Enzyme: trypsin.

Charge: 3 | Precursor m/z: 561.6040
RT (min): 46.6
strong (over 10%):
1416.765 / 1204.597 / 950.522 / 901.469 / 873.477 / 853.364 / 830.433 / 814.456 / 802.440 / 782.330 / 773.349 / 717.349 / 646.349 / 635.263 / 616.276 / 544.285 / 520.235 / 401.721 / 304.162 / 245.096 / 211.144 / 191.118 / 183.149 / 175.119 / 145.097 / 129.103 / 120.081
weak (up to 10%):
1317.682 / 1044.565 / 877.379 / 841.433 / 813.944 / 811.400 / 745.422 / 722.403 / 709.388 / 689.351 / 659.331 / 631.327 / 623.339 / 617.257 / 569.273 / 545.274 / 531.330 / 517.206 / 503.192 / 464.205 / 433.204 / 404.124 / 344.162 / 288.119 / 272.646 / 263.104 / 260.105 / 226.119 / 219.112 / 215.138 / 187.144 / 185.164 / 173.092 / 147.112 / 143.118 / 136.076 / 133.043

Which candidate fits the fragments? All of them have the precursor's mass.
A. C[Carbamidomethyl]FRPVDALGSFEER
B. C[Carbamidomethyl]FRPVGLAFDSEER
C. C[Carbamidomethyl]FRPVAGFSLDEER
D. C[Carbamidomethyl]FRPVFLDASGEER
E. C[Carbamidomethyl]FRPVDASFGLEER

C[Carbamidomethyl]FRPVGLAFDSEER, option B.

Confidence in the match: 0.99
Marked peaks: 120.081 immonium F | 133.043 a1 | 175.119 y1 | 191.118 int. AF-CO | 219.112 int. AF | 263.104 int. FD | 304.162 y2 | 433.204 y3 | 464.205 b3 | 520.235 y4 | 617.257 y5-H2O | 635.263 y5 | 689.351 a6 | 717.349 b6 | 782.330 y6 | 802.440 a7 | 830.433 b7 | 853.364 y7 | 873.477 a8 | 901.469 b8
Likely also present: TADLVYEAIK (2+), giving 147.112 y1 | 173.092 b2 | 288.119 b3 | 623.339 y5 | 722.403 y6 | 950.522 y8